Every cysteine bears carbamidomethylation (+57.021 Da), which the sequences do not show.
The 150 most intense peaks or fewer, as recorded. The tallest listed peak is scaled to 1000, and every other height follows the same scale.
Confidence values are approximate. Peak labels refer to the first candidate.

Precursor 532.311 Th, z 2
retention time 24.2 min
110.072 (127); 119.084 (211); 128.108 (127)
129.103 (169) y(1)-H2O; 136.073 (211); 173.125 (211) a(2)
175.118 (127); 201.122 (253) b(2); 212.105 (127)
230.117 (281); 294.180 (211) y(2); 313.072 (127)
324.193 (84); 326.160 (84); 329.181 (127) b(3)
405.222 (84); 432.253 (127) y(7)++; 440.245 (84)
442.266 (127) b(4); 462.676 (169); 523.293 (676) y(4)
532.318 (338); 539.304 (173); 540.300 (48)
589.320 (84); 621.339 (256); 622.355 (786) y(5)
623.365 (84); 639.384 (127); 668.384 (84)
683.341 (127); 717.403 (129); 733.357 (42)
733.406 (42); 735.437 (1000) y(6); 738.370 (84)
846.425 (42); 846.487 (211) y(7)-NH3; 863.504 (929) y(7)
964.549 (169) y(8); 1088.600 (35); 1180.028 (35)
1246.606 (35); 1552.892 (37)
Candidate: VTQIVTQFK
Posterior probability: 0.99
Close rivals: none
Mods: none; Chemical formula: C49H82N12O14; Monoisotopic mass: 1062.6073 Da; Backbone bonds with an ion: 6 of 8; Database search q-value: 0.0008; Protein: Eukaryotic translation initiation factor 5B (LOC101498492, A0A3Q7XQ97); Taxon: Cicer arietinum

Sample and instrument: The sample is from Cicer arietinum. The proteins underwent trypsin digestion. The mass spectrometer used for acquisition was TripleTOF 6600.